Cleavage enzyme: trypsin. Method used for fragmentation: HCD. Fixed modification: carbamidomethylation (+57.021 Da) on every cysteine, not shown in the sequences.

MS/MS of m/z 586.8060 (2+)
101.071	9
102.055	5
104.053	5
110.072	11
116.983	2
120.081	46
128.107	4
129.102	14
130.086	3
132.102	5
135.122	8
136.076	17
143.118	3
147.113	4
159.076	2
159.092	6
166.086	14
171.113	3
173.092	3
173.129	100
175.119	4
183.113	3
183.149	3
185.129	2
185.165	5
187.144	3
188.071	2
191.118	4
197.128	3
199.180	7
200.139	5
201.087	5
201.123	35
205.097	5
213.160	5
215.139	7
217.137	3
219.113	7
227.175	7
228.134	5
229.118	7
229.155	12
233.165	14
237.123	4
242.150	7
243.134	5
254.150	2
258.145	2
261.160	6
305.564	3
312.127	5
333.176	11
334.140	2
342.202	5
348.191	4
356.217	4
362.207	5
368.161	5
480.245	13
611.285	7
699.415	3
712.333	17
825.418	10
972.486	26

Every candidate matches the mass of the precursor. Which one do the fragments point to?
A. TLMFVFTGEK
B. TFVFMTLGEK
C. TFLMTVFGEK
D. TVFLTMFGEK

D, i.e. TVFLTMFGEK. Matches among the b and y ions: 3 for A, 4 for B, 4 for C and 9 for D.

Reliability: secure
Ion assignments: [(147.113, "y1+ +K"), (333.176, "y3+ +GE"), (480.245, "y4+ +F"), (611.285, "y5+ +M"), (712.333, "y6+ +T"), (825.418, "y7+ +L"), (972.486, "y8+ +F"), (201.123, "b2+ +TV"), (348.191, "b3+ +F"), (129.102, "y1-H2O+"), (130.086, "y1-NH3+"), (258.145, "y2-H2O+"), (183.113, "b2-H2O+"), (173.129, "a2+"), (187.144, "internal LT-CO"), (197.128, "internal LT-H2O"), (205.097, "internal FG"), (215.139, "internal LT"), (233.165, "internal FL-CO"), (261.160, "internal FL"), (334.140, "internal FGE"), (362.207, "internal FLT"), (102.055, "E immonium"), (104.053, "M immonium"), (120.081, "F immonium")]